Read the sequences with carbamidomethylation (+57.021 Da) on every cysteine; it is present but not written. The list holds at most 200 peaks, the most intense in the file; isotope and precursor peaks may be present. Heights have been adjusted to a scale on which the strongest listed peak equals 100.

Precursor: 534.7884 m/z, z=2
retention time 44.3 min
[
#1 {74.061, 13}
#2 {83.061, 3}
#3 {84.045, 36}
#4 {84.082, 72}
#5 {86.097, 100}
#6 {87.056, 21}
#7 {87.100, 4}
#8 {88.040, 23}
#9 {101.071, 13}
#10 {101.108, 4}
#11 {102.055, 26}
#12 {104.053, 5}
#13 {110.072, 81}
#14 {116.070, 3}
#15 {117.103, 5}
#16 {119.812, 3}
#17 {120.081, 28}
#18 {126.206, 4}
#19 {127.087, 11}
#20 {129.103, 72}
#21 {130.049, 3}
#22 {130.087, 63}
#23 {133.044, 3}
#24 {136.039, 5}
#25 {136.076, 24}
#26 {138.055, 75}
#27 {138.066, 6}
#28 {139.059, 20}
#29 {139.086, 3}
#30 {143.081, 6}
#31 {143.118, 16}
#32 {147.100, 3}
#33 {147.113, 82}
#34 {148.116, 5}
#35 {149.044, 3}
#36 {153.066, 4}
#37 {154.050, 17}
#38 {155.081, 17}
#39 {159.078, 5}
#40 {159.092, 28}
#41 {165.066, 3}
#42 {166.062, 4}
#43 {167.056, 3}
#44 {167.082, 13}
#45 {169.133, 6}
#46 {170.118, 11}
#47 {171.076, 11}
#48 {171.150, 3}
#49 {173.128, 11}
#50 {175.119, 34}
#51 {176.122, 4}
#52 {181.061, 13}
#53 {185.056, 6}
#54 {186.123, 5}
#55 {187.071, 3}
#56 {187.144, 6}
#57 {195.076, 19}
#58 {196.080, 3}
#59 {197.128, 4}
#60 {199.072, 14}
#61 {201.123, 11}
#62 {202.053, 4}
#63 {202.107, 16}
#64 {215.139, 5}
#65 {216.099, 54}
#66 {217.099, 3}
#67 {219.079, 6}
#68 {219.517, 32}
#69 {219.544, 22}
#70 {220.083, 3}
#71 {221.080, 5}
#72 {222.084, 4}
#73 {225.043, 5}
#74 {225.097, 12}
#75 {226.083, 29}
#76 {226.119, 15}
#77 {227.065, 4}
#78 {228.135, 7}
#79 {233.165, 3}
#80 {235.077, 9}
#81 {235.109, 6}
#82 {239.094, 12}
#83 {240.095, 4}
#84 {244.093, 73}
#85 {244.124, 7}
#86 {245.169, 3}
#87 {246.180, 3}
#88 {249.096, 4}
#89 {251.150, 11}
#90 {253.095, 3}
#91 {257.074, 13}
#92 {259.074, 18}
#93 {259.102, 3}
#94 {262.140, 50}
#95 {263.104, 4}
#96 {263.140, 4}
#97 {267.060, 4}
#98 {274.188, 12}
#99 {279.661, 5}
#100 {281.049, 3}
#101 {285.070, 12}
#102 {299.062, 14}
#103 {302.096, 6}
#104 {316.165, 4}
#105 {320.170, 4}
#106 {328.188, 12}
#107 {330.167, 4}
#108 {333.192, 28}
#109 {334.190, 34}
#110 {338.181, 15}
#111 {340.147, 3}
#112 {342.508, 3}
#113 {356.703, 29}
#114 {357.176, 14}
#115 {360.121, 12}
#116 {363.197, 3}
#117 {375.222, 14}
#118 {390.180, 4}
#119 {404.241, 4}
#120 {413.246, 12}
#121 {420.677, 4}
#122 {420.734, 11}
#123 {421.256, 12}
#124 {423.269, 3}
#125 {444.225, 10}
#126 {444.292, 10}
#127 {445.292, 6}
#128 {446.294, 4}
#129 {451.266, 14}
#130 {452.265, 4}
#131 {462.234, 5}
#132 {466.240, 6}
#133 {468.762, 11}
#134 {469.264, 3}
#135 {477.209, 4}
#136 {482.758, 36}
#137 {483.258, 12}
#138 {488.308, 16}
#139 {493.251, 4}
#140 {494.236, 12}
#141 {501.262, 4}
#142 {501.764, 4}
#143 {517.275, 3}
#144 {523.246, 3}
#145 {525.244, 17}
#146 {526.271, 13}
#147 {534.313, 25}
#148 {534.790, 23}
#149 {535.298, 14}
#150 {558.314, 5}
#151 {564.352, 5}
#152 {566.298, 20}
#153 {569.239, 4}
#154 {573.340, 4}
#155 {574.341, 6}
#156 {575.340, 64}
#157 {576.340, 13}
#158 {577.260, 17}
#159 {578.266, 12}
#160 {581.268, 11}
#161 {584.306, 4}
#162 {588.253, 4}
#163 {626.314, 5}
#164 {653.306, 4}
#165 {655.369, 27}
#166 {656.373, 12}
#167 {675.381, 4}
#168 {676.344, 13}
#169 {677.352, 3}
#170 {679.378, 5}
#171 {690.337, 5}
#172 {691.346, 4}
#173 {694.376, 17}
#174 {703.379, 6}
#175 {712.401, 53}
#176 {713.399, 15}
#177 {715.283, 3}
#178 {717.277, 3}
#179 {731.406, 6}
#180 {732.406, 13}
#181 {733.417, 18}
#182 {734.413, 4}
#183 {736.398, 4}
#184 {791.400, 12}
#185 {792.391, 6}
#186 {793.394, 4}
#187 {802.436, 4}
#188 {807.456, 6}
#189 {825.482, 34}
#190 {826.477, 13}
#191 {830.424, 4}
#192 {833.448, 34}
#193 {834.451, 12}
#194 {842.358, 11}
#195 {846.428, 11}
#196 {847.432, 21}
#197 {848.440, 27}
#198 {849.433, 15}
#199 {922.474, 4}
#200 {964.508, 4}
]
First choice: NELHSLLDK (near certain)
Modified residues: none; Elemental formula: C46H77N13O16; Matched intensity: 45%; Bonds covered: 7 of 8; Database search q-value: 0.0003; Source protein: ADP-ribosylation factor-like protein 8 (Arl8, Q9VHV5); Protein positions: 109-117; Protein's organism: Drosophila melanogaster; Observed mass: 1067.562 Da; Stretches of unproven order: N1-E2
Annotation:
- 147.11: y1 +K
- 262.14: y2 +D
- 375.22: y3 +L
- 488.31: y4 +L
- 575.34: y5 +S
- 712.40: y6 +H
- 356.70: y6^2
- 825.48: y7 +L
- 413.25: y7^2
- 244.09: b2 +NE
- 357.18: b3 +L
- 494.24: b4 +H
- 581.27: b5 +S
- 129.10: y1-H2O
- 130.09: y1-NH3
- 558.31: y5-NH3
- 279.66: y5-NH3^2
- 404.24: y7-H2O^2
- 468.76: y8-H2O^2
- 226.08: b2-H2O
- 227.07: b2-NH3
- 340.15: b3-NH3
- 477.21: b4-NH3
- 676.34: b6-H2O
- 87.06: a1
- 216.10: a2
- 466.24: a4
- 526.27: precursor-NH3^2
- 534.79: precursor^2
- 320.17: int. LHS-H2O
- 338.18: int. LHS
- 451.27: int. LHSL
- 84.05: imm(E-H2O)
- 84.08: imm(K-NH3)
- 86.10: imm(L/I)
- 88.04: imm(D)
- 101.11: imm(K)
- 102.06: imm(E)
- 110.07: imm(H)
- 87.10: imm(L/I) M+1
- 148.12: y1 M+1
- 217.10: a2 M+1
- 452.27: int. LHSL M+1
- 469.26: y8-H2O^2 M+1
- 576.34: y5 M+1
- 677.35: b6-H2O M+1
- 713.40: y6 M+1

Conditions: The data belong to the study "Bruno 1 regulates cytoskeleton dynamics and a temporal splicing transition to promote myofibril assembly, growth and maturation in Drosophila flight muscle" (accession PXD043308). Organism: Drosophila melanogaster. The sample: material: flight muscle. Digestion protease: trypsin. MS2 spectra: HCD, acquired on Q Exactive HF.